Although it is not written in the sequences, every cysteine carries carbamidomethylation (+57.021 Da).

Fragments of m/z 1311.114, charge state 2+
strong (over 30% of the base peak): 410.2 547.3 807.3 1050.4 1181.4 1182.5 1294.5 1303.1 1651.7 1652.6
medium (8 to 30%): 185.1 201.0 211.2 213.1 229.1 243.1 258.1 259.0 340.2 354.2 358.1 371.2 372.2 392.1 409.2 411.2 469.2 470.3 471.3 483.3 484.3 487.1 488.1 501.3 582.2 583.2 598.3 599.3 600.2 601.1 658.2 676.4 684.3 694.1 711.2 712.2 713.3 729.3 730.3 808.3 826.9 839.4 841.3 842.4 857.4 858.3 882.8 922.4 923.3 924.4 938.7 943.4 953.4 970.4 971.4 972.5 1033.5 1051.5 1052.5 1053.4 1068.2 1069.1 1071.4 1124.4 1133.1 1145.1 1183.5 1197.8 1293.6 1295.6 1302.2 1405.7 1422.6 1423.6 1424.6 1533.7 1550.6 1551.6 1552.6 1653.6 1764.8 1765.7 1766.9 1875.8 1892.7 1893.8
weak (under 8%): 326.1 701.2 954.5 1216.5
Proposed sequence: EVEELEQLTQQLMQDMEHPQR[Label:13C(6)15N(4)] [high]
Chemical formula: C102[13C]6H175N27[15N]4O40S2; Theoretical neutral mass: 2620.2137 Da; Bonds covered: 18 of 20; From protein: Zyxin (ZYX, Q15942); Organism: Homo sapiens; Observed mass: 2620.213 Da
Interpreted peaks:
- y1+, 185.1
- y3+, 410.2
- y4+, 547.3
- y5+, 676.4
- y6+, 807.3
- y7+, 922.4
- y8+, 1050.4
- y9+, 1181.4
- y10+, 1294.5
- y11+, 1422.6
- y12+, 1550.6
- y13+, 1651.7
- y14+, 1764.8
- y15+, 1892.7
- y17++, 1068.2
- b2+, 229.1
- b3+, 358.1
- b4+, 487.1
- b5+, 600.2
- b6+, 729.3
- b7+, 857.4
- b8+, 970.4
- b9+, 1071.4
- y3-H2O+, 392.1
- y5-H2O+, 658.2
- y15-NH3+, 1875.8
- b2-H2O+, 211.2
- b3-H2O+, 340.2
- b4-H2O+, 469.2
- b5-H2O+, 582.2
- b6-H2O+, 711.2
- b7-H2O+, 839.4
- b8-NH3+, 953.4
- b9-H2O+, 1053.4
- b12-NH3+, 1423.6
- a2+, 201.0
- a6+, 701.2
- precursor-H2O++, 1302.2
- precursor-NH3++, 1303.1
- y3+ isotope, 411.2
- b5+ isotope, 601.1
- b6-H2O+ isotope, 712.2
- y6+ isotope, 808.3
- y7+ isotope, 923.3
- y8+ isotope, 1051.5
- y9+ isotope, 1182.5
- y10+ isotope, 1295.6
- b12-NH3+ isotope, 1424.6
- y12+ isotope, 1551.6
- y13+ isotope, 1652.6
- y15+ isotope, 1893.8

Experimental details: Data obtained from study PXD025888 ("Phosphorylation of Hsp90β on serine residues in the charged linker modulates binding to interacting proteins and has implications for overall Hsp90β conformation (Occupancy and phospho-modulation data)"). The sample was obtained from Homo sapiens. Measured on Orbitrap Fusion. Fragments were measured at unit resolution, so match them within 0.5 m/z.